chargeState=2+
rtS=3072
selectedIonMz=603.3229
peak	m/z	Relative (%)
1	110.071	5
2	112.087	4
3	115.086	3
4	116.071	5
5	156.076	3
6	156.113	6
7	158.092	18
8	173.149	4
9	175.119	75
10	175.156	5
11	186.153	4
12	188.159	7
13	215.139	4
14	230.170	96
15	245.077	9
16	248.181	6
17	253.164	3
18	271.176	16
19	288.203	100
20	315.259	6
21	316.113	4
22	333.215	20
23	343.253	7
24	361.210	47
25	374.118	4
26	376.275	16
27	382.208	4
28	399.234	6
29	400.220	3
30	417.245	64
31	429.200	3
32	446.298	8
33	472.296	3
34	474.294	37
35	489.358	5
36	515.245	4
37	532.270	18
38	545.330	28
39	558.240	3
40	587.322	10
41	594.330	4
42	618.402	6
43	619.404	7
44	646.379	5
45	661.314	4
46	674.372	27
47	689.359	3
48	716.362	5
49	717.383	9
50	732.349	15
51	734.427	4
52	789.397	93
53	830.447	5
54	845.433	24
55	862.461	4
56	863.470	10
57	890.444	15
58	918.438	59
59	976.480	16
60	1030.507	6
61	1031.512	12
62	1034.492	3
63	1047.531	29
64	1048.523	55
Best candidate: [TMT6plex]-MLAEDELR (very strong)
Modifications: a TMT 6/10/11-plex tag on the N-terminus | Elemental formula: C48[13C]4H89N12[15N]O17S | Theoretical neutral mass: 1204.6325 Da | Matched intensity: 75% | Bonds covered: 7 of 7 | Observed mass: 1204.631 Da | Stretches of unproven order: none
Explained peaks:
| m/z | ion |
|---|---|
| 175.119 | y1 |
| 288.203 | y2 |
| 417.245 | y3 |
| 532.270 | y4 |
| 661.314 | y5 |
| 732.349 | y6 |
| 845.433 | y7 |
| 361.210 | b1 |
| 474.294 | b2 |
| 545.330 | b3 |
| 674.372 | b4 |
| 789.397 | b5 |
| 918.438 | b6 |
| 1031.512 | b7 |
| 158.092 | y1-NH3 |
| 271.176 | y2-NH3 |
| 399.234 | y3-H2O |
| 400.220 | y3-NH3 |
| 515.245 | y4-NH3 |
| 333.215 | a1 |
| 446.298 | a2 |
| 646.379 | a4 |
| 890.444 | a6 |
| 245.077 | internal ED |
| 316.113 | internal AED |
| 374.118 | internal EDE |
| 429.200 | internal LAED |
| 112.087 | R-NH3 immonium |
| 230.170 | tag ion |

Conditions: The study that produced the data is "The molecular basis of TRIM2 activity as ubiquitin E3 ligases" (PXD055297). The study's record names Homo sapiens and Mus musculus. The enzyme used for digestion was trypsin. Ion dissociation was performed by HCD.